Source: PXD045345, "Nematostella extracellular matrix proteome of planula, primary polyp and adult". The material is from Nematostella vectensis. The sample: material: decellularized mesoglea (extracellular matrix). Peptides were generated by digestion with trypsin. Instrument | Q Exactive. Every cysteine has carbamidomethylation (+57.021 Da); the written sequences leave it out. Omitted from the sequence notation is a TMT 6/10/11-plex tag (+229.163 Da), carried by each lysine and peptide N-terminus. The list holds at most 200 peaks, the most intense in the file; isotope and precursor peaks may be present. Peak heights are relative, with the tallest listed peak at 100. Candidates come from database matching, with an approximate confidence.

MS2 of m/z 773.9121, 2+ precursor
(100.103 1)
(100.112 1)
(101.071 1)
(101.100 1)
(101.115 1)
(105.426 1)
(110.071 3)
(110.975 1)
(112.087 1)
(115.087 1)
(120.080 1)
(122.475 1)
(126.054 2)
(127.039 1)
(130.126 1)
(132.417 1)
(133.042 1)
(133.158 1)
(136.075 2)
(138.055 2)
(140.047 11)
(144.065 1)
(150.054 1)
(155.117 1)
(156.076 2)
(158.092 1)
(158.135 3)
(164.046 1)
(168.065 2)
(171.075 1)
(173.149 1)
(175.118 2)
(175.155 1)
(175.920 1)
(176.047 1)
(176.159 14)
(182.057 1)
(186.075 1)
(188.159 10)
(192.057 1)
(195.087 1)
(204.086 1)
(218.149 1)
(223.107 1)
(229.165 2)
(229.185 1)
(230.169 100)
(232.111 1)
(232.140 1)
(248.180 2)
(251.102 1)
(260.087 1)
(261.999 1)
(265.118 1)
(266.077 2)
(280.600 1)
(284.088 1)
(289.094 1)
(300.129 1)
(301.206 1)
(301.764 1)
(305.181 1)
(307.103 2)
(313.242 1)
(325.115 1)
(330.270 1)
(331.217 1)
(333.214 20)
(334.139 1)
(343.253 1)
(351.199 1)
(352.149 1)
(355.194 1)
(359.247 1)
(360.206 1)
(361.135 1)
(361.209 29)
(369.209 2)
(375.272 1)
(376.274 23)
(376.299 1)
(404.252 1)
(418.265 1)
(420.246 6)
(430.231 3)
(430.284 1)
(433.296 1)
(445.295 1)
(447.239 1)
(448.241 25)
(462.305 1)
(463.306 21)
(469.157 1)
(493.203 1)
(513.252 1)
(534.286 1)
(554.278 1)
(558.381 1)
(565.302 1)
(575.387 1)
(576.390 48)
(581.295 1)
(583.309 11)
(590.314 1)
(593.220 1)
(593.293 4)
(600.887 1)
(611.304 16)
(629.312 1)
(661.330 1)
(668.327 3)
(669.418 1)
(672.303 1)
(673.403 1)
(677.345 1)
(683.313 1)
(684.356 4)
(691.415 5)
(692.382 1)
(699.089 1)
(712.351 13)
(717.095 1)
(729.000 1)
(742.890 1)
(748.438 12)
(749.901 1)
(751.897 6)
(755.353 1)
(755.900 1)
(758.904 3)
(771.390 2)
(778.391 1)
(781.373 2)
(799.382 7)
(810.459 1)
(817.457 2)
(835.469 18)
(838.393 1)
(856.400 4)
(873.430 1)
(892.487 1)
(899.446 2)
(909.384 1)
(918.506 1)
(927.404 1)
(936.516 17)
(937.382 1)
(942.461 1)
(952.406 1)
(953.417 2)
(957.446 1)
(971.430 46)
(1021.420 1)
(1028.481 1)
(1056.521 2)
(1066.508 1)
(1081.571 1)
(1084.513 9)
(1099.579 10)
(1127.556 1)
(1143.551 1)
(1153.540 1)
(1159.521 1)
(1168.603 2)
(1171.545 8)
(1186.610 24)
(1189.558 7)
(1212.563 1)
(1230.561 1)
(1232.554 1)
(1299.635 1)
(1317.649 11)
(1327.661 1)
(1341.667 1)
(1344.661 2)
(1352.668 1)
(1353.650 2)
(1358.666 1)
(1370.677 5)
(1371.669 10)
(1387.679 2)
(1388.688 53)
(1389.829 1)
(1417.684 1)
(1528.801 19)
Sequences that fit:
* MSYTSGDLSK (0.99)
Precursor error: -1.2 ppm
Backbone bonds with an ion: 9 of 9
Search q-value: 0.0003
Source protein: Uncharacterized protein (NEMVEDRAFT_v1g239175, A7RLP7)
Location: 61-70
Residues the ladder does not order: none
Identified fragments:
- 136.075: immonium Y
- 223.107: internal SY-CO
- 230.169: intact tag
- 251.102: internal SY
- 260.087: internal SGD
- 265.118: internal YT
- 333.214: a1
- 334.139: internal SYT-H2O
- 352.149: internal SYT
- 359.247: y1-NH3
- 361.135: internal TSGD
- 361.209: b1
- 376.274: y1
- 420.246: a2
- 430.231: b2-H2O
- 445.295: y2-H2O
- 448.241: b2
- 463.306: y2
- 558.381: y3-H2O
- 576.390: y3
- 583.309: a3
- 593.293: b3-H2O
- 611.304: b3
- 673.403: y4-H2O
- 684.356: a4
- 691.415: y4
- 712.351: b4
- 748.438: y5
- 771.390: a5
- 781.373: b5-H2O
- 799.382: b5
- 817.457: y6-H2O
- 835.469: y6
- 838.393: b6-H2O
- 856.400: b6
- 918.506: y7-H2O
- 936.516: y7
- 953.417: b7-H2O
- 971.430: b7
- 1056.521: a8
- 1066.508: b8-H2O
- 1081.571: y8-H2O
- 1084.513: b8
- 1099.579: y8
- 1143.551: a9
- 1153.540: b9-H2O
- 1168.603: y9-H2O
- 1171.545: b9
- 1186.610: y9